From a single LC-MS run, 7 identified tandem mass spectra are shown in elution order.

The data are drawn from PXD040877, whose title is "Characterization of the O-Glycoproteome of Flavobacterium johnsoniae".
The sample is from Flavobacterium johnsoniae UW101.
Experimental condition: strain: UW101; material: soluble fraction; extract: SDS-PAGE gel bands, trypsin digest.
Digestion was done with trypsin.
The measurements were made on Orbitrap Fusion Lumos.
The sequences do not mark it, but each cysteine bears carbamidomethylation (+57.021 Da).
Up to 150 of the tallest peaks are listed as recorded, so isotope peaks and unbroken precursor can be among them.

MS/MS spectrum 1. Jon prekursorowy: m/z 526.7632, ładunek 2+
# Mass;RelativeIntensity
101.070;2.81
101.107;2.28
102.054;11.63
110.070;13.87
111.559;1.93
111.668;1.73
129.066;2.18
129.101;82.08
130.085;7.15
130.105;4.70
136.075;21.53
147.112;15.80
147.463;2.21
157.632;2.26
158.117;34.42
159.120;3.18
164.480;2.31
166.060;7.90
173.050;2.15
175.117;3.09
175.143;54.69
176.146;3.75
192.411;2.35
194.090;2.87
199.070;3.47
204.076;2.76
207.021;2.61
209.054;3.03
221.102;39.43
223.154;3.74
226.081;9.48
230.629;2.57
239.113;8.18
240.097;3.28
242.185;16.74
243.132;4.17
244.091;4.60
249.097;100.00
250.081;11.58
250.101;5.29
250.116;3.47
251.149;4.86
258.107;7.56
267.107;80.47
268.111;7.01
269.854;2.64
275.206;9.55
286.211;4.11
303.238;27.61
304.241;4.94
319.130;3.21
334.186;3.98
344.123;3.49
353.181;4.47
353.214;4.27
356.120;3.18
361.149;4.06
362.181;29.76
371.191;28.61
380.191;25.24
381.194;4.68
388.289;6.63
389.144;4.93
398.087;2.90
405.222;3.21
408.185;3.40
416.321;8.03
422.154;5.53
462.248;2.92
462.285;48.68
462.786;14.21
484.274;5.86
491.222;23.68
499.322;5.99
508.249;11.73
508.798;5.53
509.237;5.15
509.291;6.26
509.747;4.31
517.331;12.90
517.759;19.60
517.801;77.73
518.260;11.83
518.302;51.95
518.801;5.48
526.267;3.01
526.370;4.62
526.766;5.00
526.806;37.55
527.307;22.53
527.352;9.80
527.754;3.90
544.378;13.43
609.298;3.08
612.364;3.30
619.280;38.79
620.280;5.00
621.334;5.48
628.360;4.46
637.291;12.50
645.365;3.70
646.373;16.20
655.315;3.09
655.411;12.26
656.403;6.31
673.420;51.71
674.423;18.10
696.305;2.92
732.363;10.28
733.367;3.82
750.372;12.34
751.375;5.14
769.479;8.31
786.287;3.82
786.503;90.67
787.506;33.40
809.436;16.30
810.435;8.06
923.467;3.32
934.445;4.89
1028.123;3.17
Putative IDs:
#1 ENYEELKK [fairly confident, 90%]
Mods: none | Mass error: -6.4 ppm | Share of listed intensity explained: 18% | Source protein: Uncharacterized protein (Fjoh_4600, A5FB20) | Location: 135-142 | Organism: Flavobacterium johnsoniae | Order taken from the database: E1-N2
Explained peaks: 147.112 [y(1) +K] | 275.206 [y(2) +K] | 388.289 [y(3) +L] | 517.331 [y(4) +E] | 646.373 [y(5) +E] | 809.436 [y(6) +Y] | 405.222 [y(6)^2+] | 244.091 [b(2) +EN] | 129.101 [y(1)-H2O] | 130.085 [y(1)-NH3] | 499.322 [y(4)-H2O] | 628.360 [y(5)-H2O] | 226.081 [b(2)-H2O] | 389.144 [b(3)-H2O] | 102.054 [a(1)] | 517.759 [precursor-H2O^2+] | 526.766 [precursor^2+] | 101.107 [Imm-K] | 136.075 [Imm-Y] | 130.105 [y(1)-H2O isotope] | 518.260 [precursor-H2O^2+ isotope] | 810.435 [y(6) isotope]

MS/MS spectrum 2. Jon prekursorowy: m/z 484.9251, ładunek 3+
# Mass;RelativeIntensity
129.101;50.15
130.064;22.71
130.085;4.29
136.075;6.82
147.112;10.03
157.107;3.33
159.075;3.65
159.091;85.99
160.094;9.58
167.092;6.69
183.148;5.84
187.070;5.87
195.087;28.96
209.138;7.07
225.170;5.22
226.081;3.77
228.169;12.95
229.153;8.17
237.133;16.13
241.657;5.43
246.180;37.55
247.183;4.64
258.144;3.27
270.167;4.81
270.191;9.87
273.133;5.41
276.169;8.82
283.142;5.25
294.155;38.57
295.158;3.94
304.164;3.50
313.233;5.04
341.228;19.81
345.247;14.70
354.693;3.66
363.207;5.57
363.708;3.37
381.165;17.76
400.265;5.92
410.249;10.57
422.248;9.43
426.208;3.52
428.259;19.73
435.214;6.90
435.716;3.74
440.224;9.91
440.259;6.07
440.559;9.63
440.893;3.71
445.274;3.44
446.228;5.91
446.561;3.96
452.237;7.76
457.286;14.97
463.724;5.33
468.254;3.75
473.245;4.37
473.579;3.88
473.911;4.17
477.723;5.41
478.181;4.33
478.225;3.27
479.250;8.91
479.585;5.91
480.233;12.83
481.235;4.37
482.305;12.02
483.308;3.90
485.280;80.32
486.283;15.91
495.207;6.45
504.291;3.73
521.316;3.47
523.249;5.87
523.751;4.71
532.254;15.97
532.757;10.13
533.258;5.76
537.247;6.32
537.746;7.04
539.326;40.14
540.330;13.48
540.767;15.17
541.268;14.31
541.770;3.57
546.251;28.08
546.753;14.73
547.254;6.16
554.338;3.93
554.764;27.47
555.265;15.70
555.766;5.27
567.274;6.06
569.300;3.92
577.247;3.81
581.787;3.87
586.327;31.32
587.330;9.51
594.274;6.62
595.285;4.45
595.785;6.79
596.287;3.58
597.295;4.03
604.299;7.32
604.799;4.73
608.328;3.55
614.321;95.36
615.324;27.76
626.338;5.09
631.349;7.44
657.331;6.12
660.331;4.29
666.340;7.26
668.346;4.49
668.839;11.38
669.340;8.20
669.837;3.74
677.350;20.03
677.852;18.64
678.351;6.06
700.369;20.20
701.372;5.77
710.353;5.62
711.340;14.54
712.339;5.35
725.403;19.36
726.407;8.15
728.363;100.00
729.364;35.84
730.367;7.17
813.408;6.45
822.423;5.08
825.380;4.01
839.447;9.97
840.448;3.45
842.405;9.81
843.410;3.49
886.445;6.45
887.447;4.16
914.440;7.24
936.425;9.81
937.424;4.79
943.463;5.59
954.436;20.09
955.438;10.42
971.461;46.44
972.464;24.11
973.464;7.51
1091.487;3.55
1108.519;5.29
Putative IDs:
#1 RIASGENWGHVKV [confident, 99%]
Mods: none | Mass error: -6.8 ppm | Share of listed intensity explained: 66% | Source protein: NUMOD4 domain protein (Fjoh_4675, A5FAU1) | Location: 182-194 | Organism: Flavobacterium johnsoniae | Order taken from the database: R1-I2, G5-E6
Explained peaks: 246.180 [y(2) +KV] | 345.247 [y(3) +V] | 482.305 [y(4) +H] | 241.657 [y(4)^2+] | 539.326 [y(5) +G] | 270.167 [y(5)^2+] | 725.403 [y(6) +W] | 363.207 [y(6)^2+] | 839.447 [y(7) +N] | 270.191 [b(2) +RI] | 341.228 [b(3) +A] | 428.259 [b(4) +S] | 614.321 [b(6) +GE] | 728.363 [b(7) +N] | 914.440 [b(8) +W] | 971.461 [b(9) +G] | 1108.519 [b(10) +H] | 554.764 [b(10)^2+] | 604.299 [b(11)^2+ +V] | 668.346 [b(12)^2+ +K] | 228.169 [y(2)-H2O] | 229.153 [y(2)-NH3] | 354.693 [y(6)-NH3^2+] | 822.423 [y(7)-NH3] | 410.249 [b(4)-H2O] | 468.254 [b(5)-NH3] | 597.295 [b(6)-NH3] | 710.353 [b(7)-H2O] | 711.340 [b(7)-NH3] | 954.436 [b(9)-NH3] | 477.723 [b(9)-NH3^2+] | 1091.487 [b(10)-NH3] | 546.251 [b(10)-NH3^2+] | 595.785 [b(11)-NH3^2+] | 313.233 [a(3)] | 400.265 [a(4)] | 586.327 [a(6)] | 700.369 [a(7)] | 886.445 [a(8)] | 943.463 [a(9)] | 479.250 [precursor-NH3^3+] | 159.075 [int AS] | 167.092 [int GH-CO] | 187.070 [int GE] | 195.087 [int GH] | 209.138 [int HV-CO] | 237.133 [int HV] | 294.155 [int GHV] | 381.165 [int WGH] | 422.248 [int GHVK] | 480.233 [int WGHV] | 495.207 [int NWGH] | 159.091 [Imm-W] | 160.094 [Imm-W isotope] | 247.183 [y(2) isotope] | 295.158 [int GHV isotope] | 363.708 [y(6)^2+ isotope] | 478.225 [b(9)-NH3^2+ isotope] | 479.585 [precursor-NH3^3+ isotope] | 481.235 [int WGHV isotope] | 483.308 [y(4) isotope] | 540.330 [y(5) isotope] | 546.753 [b(10)-NH3^2+ isotope] | 547.254 [b(10)-NH3^2+ 2nd isotope] | 555.265 [b(10)^2+ isotope] | 555.766 [b(10)^2+ 2nd isotope] | 587.330 [a(6) isotope] | 596.287 [b(11)-NH3^2+ isotope] | 604.799 [b(11)^2+ isotope] | 615.324 [b(6) isotope] | 701.372 [a(7) isotope] | 712.339 [b(7)-NH3 isotope] | 726.407 [y(6) isotope] | 729.364 [b(7) isotope] | 730.367 [b(7) 2nd isotope] | 840.448 [y(7) isotope] | 887.447 [a(8) isotope] | 955.438 [b(9)-NH3 isotope] | 972.464 [b(9) isotope] | 973.464 [b(9) 2nd isotope]

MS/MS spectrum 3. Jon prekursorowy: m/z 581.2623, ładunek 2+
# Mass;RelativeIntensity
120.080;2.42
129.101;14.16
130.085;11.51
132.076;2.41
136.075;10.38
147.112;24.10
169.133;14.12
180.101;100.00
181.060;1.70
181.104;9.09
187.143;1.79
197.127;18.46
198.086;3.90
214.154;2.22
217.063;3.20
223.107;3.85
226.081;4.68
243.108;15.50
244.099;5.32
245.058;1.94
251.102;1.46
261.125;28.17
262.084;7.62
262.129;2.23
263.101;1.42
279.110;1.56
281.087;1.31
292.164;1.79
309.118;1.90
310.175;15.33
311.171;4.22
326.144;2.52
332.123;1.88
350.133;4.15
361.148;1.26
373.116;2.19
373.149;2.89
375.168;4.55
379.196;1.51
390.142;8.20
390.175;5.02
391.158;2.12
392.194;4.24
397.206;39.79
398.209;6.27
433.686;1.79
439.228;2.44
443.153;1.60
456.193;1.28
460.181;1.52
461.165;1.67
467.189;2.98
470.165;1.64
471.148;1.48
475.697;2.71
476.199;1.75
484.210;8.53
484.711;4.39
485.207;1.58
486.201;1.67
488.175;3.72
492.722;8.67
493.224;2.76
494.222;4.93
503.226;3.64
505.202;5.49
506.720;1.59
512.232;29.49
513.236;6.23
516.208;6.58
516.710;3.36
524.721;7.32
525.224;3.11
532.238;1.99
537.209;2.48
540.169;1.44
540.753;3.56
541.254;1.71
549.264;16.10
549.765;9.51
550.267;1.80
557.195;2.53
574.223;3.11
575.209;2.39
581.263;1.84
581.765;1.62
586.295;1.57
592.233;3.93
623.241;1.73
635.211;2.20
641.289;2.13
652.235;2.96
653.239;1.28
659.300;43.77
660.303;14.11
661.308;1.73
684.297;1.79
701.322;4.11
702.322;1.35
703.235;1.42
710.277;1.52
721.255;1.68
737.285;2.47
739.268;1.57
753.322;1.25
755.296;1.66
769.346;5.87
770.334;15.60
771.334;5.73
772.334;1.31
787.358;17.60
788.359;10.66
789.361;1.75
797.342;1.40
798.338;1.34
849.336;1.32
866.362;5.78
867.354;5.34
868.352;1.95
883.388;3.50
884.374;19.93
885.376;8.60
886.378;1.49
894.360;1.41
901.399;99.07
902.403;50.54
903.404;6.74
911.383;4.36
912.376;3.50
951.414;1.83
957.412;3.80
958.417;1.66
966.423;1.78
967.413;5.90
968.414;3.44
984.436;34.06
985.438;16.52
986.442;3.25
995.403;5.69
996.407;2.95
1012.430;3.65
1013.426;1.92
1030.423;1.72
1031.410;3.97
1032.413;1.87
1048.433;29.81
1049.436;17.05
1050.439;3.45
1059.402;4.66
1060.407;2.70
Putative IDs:
#1 IM(+15.99)NQFDSYK [confident, 99%]
Mods: oxidation on M2 | Mass error: -6.2 ppm | Share of listed intensity explained: 72% | Source protein: 4-hydroxy-tetrahydrodipicolinate reductase (dapB, A5FNI0) | Location: 116-124 | Organism: Flavobacterium johnsoniae | Order taken from the database: none
Explained peaks: 147.112 [y(1) +K] | 310.175 [y(2) +Y] | 397.206 [y(3) +S] | 512.232 [y(4) +D] | 659.300 [y(5) +F] | 787.358 [y(6) +Q] | 901.399 [y(7) +N] | 1048.433 [y(8) +M(+15.99)] | 524.721 [y(8)^2+] | 261.125 [b(2) +IM(+15.99)] | 375.168 [b(3) +N] | 503.226 [b(4) +Q] | 129.101 [y(1)-H2O] | 130.085 [y(1)-NH3] | 292.164 [y(2)-H2O] | 379.196 [y(3)-H2O] | 494.222 [y(4)-H2O] | 641.289 [y(5)-H2O] | 769.346 [y(6)-H2O] | 770.334 [y(6)-NH3] | 883.388 [y(7)-H2O] | 884.374 [y(7)-NH3] | 984.436 [y(8)-CH4SO] | 1030.423 [y(8)-H2O] | 1031.410 [y(8)-NH3] | 492.722 [y(8)-CH4SO^2+] | 516.208 [y(8)-NH3^2+] | 197.127 [b(2)-CH4SO] | 311.171 [b(3)-CH4SO] | 439.228 [b(4)-CH4SO] | 486.201 [b(4)-NH3] | 586.295 [b(5)-CH4SO] | 701.322 [b(6)-CH4SO] | 788.359 [b(7)-CH4SO] | 951.414 [b(8)-CH4SO] | 549.264 [precursor-CH4SO^2+] | 581.263 [precursor^2+] | 223.107 [int SY-CO] | 243.108 [int NQ] | 251.102 [int SY] | 262.084 [int M(+15.99)N] | 263.101 [int FD] | 332.123 [int FDS-H2O] | 350.133 [int FDS] | 390.142 [int M(+15.99)NQ] | 390.175 [int NQF] | 391.158 [int QFD] | 505.202 [int NQFD] | 537.209 [int M(+15.99)NQF] | 120.080 [Imm-F] | 136.075 [Imm-Y] | 262.129 [b(2) isotope] | 398.209 [y(3) isotope] | 493.224 [y(8)-CH4SO^2+ isotope] | 513.236 [y(4) isotope] | 516.710 [y(8)-NH3^2+ isotope] | 525.224 [y(8)^2+ isotope] | 549.765 [precursor-CH4SO^2+ isotope] | 550.267 [precursor-CH4SO^2+ 2nd isotope] | 581.765 [precursor^2+ isotope] | 660.303 [y(5) isotope] | 661.308 [y(5) 2nd isotope] | 702.322 [b(6)-CH4SO isotope] | 771.334 [y(6)-NH3 isotope] | 772.334 [y(6)-NH3 2nd isotope] | 789.361 [b(7)-CH4SO isotope] | 885.376 [y(7)-NH3 isotope] | 886.378 [y(7)-NH3 2nd isotope] | 902.403 [y(7) isotope] | 903.404 [y(7) 2nd isotope] | 985.438 [y(8)-CH4SO isotope] | 986.442 [y(8)-CH4SO 2nd isotope] | 1032.413 [y(8)-NH3 isotope] | 1049.436 [y(8) isotope] | 1050.439 [y(8) 2nd isotope]

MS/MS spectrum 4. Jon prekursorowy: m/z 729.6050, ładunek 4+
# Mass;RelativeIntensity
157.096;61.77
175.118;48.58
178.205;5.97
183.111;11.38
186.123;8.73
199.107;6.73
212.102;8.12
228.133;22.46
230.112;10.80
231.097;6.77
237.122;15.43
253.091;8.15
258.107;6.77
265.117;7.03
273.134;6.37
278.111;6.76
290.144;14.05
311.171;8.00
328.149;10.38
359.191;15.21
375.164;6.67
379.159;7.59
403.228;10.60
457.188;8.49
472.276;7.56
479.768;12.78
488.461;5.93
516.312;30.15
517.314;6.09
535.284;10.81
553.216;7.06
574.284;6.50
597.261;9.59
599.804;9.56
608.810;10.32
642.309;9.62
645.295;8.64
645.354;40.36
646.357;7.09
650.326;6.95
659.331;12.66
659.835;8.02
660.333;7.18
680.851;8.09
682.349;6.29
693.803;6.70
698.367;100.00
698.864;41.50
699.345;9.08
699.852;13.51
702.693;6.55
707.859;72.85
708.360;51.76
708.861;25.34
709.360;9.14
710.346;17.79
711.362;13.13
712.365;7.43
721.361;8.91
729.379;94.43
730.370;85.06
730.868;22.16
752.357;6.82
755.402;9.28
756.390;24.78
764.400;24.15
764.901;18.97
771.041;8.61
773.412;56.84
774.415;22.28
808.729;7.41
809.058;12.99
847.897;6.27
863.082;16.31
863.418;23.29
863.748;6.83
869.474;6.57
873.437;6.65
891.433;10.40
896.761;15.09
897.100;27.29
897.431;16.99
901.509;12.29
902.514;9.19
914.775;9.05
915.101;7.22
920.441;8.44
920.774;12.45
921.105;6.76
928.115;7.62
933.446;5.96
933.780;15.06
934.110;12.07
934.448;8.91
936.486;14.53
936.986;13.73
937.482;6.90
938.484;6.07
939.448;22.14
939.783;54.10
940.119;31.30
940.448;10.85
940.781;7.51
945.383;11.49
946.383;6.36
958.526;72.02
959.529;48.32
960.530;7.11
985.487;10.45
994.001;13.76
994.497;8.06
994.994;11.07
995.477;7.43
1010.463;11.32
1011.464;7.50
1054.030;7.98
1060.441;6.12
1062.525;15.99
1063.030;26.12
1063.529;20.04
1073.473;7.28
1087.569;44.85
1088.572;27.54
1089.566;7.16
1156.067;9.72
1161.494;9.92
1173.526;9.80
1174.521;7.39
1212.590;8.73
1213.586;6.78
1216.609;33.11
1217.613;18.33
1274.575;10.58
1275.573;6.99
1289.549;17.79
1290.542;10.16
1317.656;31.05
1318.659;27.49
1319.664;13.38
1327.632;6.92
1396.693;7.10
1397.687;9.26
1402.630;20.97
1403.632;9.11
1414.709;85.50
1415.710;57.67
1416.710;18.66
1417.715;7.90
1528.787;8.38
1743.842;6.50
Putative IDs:
#1 VGATYNWHDKTDLPTEEGKQELIDR [confident, 99%]
Mods: none | Mass error: -6.4 ppm | Share of listed intensity explained: 68% | Source protein: FAD dependent oxidoreductase (Fjoh_1858, A5FIT3) | Location: 242-266 | Organism: Flavobacterium johnsoniae | Order taken from the database: N6-W7, K10-D12
Explained peaks: 175.118 [y(1) +R] | 290.144 [y(2) +D] | 403.228 [y(3) +I] | 516.312 [y(4) +L] | 645.354 [y(5) +E] | 773.412 [y(6) +Q] | 901.509 [y(7) +K] | 958.526 [y(8) +G] | 479.768 [y(8)^2+] | 1087.569 [y(9) +E] | 1216.609 [y(10) +E] | 608.810 [y(10)^2+] | 1317.656 [y(11) +T] | 659.331 [y(11)^2+] | 1414.709 [y(12) +P] | 707.859 [y(12)^2+] | 764.400 [y(13)^2+ +L] | 936.486 [y(16)^2+ +KTD] | 994.001 [y(17)^2+ +D] | 1062.525 [y(18)^2+ +H] | 1212.590 [y(20)^2+ +NW] | 808.729 [y(20)^3+] | 863.082 [y(21)^3+ +Y] | 896.761 [y(22)^3+ +T] | 920.441 [y(23)^3+ +A] | 939.448 [y(24)^3+ +G] | 157.096 [b(2) +VG] | 228.133 [b(3) +A] | 755.402 [y(6)-H2O] | 756.390 [y(6)-NH3] | 535.284 [y(9)-H2O^2+] | 599.804 [y(10)-H2O^2+] | 650.326 [y(11)-H2O^2+] | 1396.693 [y(12)-H2O] | 1397.687 [y(12)-NH3] | 699.345 [y(12)-NH3^2+] | 985.487 [y(17)-NH3^2+] | 311.171 [b(4)-H2O] | 186.123 [int GK] | 199.107 [int PT] | 212.102 [int GAT-H2O] | 230.112 [int GAT] | 231.097 [int TE] | 237.122 [int TY-CO] | 253.091 [int HD] | 258.107 [int QE] | 265.117 [int TY] | 278.111 [int YN] | 328.149 [int PTE] | 379.159 [int TYN] | 457.188 [int PTEE] | 553.216 [int NWHD] | 642.309 [int PTEEGK] | 517.314 [y(4) isotope] | 646.357 [y(5) isotope] | 659.835 [y(11)^2+ isotope] | 660.333 [y(11)^2+ 2nd isotope] | 699.852 [y(12)-NH3^2+ isotope] | 708.360 [y(12)^2+ isotope] | 708.861 [y(12)^2+ 2nd isotope] | 709.360 [y(12)^2+ 3rd isotope] | 764.901 [y(13)^2+ isotope] | 774.415 [y(6) isotope] | 809.058 [y(20)^3+ isotope] | 863.418 [y(21)^3+ isotope] | 863.748 [y(21)^3+ 2nd isotope] | 897.100 [y(22)^3+ isotope] | 897.431 [y(22)^3+ 2nd isotope] | 902.514 [y(7) isotope] | 920.774 [y(23)^3+ isotope] | 921.105 [y(23)^3+ 2nd isotope] | 936.986 [y(16)^2+ isotope] | 937.482 [y(16)^2+ 2nd isotope] | 939.783 [y(24)^3+ isotope] | 940.119 [y(24)^3+ 2nd isotope] | 940.448 [y(24)^3+ 3rd isotope] | 959.529 [y(8) isotope] | 960.530 [y(8) 2nd isotope] | 994.497 [y(17)^2+ isotope] | 994.994 [y(17)^2+ 2nd isotope] | 1063.030 [y(18)^2+ isotope] | 1063.529 [y(18)^2+ 2nd isotope] | 1088.572 [y(9) isotope] | 1217.613 [y(10) isotope] | 1318.659 [y(11) isotope] | 1319.664 [y(11) 2nd isotope] | 1415.710 [y(12) isotope] | 1416.710 [y(12) 2nd isotope] | 1417.715 [y(12) 3rd isotope]

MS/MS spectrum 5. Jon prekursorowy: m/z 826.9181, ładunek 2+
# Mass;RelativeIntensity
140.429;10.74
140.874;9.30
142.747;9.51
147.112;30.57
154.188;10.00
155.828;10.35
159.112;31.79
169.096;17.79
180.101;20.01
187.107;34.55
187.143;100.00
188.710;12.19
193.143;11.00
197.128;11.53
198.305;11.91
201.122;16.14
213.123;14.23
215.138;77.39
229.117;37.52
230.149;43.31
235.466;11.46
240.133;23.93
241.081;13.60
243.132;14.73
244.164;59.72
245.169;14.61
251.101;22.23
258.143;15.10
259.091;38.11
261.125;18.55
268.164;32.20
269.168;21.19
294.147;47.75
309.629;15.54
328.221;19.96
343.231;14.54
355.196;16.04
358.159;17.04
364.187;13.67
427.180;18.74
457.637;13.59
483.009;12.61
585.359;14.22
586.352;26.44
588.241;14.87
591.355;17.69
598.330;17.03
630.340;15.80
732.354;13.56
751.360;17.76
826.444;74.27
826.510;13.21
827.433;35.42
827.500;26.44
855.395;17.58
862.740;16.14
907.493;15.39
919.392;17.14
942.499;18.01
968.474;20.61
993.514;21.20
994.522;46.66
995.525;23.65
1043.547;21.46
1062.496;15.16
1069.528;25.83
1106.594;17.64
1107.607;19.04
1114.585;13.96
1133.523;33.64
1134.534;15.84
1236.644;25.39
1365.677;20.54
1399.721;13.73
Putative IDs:
#1 TIIM(+15.99)ATHDYALLM(+15.99)K [fairly confident, 90%]
Mods: oxidation on M4 and oxidation on M13 | Mass error: -5.9 ppm | Share of listed intensity explained: 30% | Source protein: Cell division ATP-binding protein FtsE (Fjoh_2245, A5FHQ2) | Location: 215-228 | Organism: Flavobacterium johnsoniae | Order taken from the database: T1-I2, M4-Y9
Explained peaks: 147.112 [y(1) +K] | 294.147 [y(2) +M(+15.99)] | 591.355 [y(5) +ALL] | 215.138 [b(2) +TI] | 328.221 [b(3) +I] | 1062.496 [b(9)] | 1133.523 [b(10) +A] | 230.149 [y(2)-CH4SO] | 343.231 [y(3)-CH4SO] | 942.499 [y(8)-CH4SO] | 1043.547 [y(9)-CH4SO] | 1114.585 [y(10)-CH4SO] | 197.128 [b(2)-H2O] | 1069.528 [b(10)-CH4SO] | 187.143 [a(2)] | 1134.534 [b(10) isotope]

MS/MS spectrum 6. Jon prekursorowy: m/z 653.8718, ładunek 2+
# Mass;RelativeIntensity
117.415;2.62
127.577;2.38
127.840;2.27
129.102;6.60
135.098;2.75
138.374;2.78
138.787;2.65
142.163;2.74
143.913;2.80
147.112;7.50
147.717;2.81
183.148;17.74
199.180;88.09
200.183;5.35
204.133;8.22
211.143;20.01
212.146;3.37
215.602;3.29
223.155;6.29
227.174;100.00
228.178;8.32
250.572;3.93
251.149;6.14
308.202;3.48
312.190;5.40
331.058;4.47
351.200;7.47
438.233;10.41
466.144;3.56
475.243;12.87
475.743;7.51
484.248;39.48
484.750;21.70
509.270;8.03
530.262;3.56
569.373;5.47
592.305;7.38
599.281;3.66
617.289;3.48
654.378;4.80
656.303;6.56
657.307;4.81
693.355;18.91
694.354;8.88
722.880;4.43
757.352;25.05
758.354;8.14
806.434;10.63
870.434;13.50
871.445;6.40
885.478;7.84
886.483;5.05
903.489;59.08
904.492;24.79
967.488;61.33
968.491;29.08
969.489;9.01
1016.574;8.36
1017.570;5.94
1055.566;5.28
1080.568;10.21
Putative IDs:
#1 LLLPLTM(+15.99)ASFGK [confident, 99%]
Mods: oxidation on M7 | Mass error: -5.8 ppm | Share of listed intensity explained: 88% | Source protein: DUF2723 domain-containing protein (Fjoh_1626, A5FJG8) | Location: 236-247 | Organism: Flavobacterium johnsoniae | Order taken from the database: none
Explained peaks: 147.112 [y(1) +K] | 204.133 [y(2) +G] | 351.200 [y(3) +F] | 438.233 [y(4) +S] | 509.270 [y(5) +A] | 656.303 [y(6) +M(+15.99)] | 757.352 [y(7) +T] | 870.434 [y(8) +L] | 967.488 [y(9) +P] | 484.248 [y(9)^2+] | 1080.568 [y(10) +L] | 227.174 [b(2) +LL] | 129.102 [y(1)-H2O] | 592.305 [y(6)-CH4SO] | 693.355 [y(7)-CH4SO] | 806.434 [y(8)-CH4SO] | 903.489 [y(9)-CH4SO] | 475.243 [y(9)-H2O^2+] | 1016.574 [y(10)-CH4SO] | 199.180 [a(2)] | 183.148 [int LP-CO] | 211.143 [int LP] | 312.190 [int PLT] | 530.262 [int PLTM(+15.99)A] | 617.289 [int PLTM(+15.99)AS] | 200.183 [a(2) isotope] | 212.146 [int LP isotope] | 228.178 [b(2) isotope] | 475.743 [y(9)-H2O^2+ isotope] | 484.750 [y(9)^2+ isotope] | 657.307 [y(6) isotope] | 694.354 [y(7)-CH4SO isotope] | 758.354 [y(7) isotope] | 871.445 [y(8) isotope] | 904.492 [y(9)-CH4SO isotope] | 968.491 [y(9) isotope] | 969.489 [y(9) 2nd isotope] | 1017.570 [y(10)-CH4SO isotope]

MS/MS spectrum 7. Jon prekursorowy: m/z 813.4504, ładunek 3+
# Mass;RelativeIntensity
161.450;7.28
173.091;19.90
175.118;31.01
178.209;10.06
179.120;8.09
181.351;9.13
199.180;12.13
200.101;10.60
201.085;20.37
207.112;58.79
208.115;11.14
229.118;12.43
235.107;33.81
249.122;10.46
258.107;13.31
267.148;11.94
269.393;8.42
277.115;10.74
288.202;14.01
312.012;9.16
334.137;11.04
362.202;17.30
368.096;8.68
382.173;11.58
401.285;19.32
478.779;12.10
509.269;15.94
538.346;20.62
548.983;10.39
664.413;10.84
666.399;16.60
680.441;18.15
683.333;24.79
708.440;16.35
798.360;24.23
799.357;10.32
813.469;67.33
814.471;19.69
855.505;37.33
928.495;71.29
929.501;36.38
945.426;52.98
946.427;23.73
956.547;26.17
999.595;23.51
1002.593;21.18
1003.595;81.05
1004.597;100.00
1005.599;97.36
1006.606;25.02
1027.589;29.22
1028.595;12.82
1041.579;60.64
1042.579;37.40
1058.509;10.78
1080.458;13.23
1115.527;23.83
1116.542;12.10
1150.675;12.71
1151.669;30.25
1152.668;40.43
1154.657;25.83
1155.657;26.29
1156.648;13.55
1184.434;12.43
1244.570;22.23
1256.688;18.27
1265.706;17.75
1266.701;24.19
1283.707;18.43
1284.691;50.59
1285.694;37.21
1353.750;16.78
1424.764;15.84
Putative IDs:
#1 VEIRPLFTAQEIIDFQHLIR [confident, 99%]
Mods: none | Mass error: -7.7 ppm | Share of listed intensity explained: 39% | Source protein: ATPase associated with various cellular activities, AAA_3 (Fjoh_1950, A5FII6) | Location: 198-217 | Organism: Flavobacterium johnsoniae | Order taken from the database: V1-E2, I3-L6, D14-F15
Explained peaks: 175.118 [y(1) +R] | 288.202 [y(2) +I] | 401.285 [y(3) +L] | 538.346 [y(4) +H] | 666.399 [y(5) +Q] | 928.495 [y(7) +DF] | 1041.579 [y(8) +I] | 1154.657 [y(9) +I] | 1283.707 [y(10) +E] | 229.118 [b(2) +VE] | 708.440 [b(6)] | 855.505 [b(7) +F] | 956.547 [b(8) +T] | 478.779 [b(8)^2+] | 1027.589 [b(9) +A] | 1155.657 [b(10) +Q] | 1284.691 [b(11) +E] | 1265.706 [y(10)-H2O] | 680.441 [a(6)] | 999.595 [a(9)] | 1256.688 [a(11)] | 929.501 [y(7) isotope] | 1028.595 [b(9) isotope] | 1042.579 [y(8) isotope] | 1266.701 [y(10)-H2O isotope] | 1285.694 [b(11) isotope]
Further peaks fit a co-eluting peptide: SFFEGIFDSSFSQK, charge 2, m/z 813.37; its peaks: 235.107 [b(2)] | 362.202 [y(3)] | 382.173 [b(3)] | 509.269 [y(4)] | 683.333 [y(6)] | 798.360 [y(7)] | 945.426 [y(8)] | 1058.509 [y(9)] | 1115.527 [y(10)] | 1244.570 [y(11)]